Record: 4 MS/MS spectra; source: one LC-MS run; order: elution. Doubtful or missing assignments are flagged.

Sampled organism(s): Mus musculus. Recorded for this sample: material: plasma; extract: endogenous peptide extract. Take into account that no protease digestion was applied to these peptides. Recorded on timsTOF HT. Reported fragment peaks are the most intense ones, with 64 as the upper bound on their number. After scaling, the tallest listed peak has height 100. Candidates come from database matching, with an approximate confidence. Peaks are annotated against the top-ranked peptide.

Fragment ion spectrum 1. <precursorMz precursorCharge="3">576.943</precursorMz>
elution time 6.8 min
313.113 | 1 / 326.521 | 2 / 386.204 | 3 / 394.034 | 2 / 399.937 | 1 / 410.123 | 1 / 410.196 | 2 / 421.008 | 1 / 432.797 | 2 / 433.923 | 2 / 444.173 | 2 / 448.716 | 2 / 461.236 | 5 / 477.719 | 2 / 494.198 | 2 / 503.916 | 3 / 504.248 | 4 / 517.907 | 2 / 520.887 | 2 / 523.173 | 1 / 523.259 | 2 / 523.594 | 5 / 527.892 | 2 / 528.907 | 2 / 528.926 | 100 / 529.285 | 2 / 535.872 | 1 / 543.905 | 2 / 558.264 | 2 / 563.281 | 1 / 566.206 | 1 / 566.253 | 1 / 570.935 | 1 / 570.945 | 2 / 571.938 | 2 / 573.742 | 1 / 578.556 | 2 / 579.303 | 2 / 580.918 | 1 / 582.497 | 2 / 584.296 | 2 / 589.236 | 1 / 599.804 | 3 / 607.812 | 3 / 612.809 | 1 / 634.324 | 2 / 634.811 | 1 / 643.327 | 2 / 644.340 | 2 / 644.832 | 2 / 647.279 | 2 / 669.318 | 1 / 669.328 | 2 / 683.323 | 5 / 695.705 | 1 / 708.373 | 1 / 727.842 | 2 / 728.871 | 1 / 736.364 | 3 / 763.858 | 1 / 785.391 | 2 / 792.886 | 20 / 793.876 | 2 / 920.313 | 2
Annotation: none
ID: no confident match

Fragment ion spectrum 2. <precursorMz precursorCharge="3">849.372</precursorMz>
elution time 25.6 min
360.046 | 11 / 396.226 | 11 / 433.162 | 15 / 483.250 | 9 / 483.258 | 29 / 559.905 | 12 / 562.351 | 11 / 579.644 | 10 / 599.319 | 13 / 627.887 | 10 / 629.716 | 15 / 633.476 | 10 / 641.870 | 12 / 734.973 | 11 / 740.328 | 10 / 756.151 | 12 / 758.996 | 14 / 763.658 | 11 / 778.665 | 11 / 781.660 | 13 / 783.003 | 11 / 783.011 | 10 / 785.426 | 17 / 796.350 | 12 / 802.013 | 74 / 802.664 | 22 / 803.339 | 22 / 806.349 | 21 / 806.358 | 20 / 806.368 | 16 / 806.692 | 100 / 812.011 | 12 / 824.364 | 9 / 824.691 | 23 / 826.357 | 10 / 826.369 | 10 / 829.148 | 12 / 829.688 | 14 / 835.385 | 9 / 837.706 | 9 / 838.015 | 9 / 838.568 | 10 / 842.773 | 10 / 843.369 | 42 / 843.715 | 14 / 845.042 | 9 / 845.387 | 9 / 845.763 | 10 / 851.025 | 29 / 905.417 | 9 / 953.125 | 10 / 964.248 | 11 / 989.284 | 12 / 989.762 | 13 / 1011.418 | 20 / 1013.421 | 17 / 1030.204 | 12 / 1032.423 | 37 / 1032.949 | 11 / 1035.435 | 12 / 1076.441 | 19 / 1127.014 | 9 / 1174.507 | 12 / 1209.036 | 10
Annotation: none
ID: unassigned

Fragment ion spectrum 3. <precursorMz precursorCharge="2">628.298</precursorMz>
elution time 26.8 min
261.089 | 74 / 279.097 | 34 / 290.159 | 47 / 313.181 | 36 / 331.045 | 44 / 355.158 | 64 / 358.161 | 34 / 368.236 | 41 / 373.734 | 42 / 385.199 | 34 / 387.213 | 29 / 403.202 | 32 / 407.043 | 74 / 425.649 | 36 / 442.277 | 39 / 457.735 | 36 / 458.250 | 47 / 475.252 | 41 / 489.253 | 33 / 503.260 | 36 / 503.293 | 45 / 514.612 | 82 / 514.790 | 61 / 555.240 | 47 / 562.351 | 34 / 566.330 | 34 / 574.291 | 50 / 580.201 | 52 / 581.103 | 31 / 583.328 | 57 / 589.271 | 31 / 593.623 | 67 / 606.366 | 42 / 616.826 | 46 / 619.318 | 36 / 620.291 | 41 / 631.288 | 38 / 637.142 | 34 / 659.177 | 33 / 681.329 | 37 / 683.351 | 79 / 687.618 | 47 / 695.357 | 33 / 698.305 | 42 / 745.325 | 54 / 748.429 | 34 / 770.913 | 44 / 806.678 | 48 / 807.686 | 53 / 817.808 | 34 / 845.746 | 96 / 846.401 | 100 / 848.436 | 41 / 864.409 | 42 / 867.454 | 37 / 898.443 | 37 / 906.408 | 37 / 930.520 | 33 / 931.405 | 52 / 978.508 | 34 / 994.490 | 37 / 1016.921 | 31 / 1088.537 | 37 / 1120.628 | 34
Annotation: 279.097 is y2 +EM; 555.240 is y4 +YL; 683.351 is y5 +K; 898.443 is y7 +NT; 358.161 is b3 +EDL; 864.409 is b7; 489.253 is b8 2+ +L; 261.089 is y2-H2O; 994.490 is y8-NH3; 846.401 is b7-H2O; 1088.537 is b9-H2O
ID: EDLNTKYLEM (leaning)

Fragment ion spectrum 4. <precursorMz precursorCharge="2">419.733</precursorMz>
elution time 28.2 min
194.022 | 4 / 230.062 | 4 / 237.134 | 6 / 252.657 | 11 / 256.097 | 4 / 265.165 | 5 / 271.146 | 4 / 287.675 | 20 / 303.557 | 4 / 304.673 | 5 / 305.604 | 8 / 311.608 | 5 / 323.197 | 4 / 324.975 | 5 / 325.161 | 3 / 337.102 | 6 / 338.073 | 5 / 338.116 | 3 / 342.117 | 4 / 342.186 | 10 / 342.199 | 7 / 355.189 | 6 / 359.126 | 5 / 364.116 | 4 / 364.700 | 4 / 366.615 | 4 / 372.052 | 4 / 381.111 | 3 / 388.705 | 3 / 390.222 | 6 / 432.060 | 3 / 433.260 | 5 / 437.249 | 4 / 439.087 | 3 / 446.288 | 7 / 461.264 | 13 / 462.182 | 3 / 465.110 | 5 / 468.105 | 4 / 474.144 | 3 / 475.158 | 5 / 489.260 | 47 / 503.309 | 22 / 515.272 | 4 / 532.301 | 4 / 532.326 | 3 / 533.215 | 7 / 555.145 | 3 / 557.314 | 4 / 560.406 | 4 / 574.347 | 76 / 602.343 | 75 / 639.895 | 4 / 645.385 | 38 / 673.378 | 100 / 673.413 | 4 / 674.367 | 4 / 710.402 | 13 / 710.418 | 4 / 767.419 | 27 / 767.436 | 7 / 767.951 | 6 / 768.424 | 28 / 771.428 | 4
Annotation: 710.402 is y6; 767.419 is y7 +G; 342.186 is b4; 489.260 is b5 +F; 602.343 is b6 +I; 673.378 is b7 +A; 325.161 is b4-NH3; 461.264 is a5; 574.347 is a6; 645.385 is a7
ID: AGGRFIAF (confident)
Explained intensity: 57% | Species: Mus musculus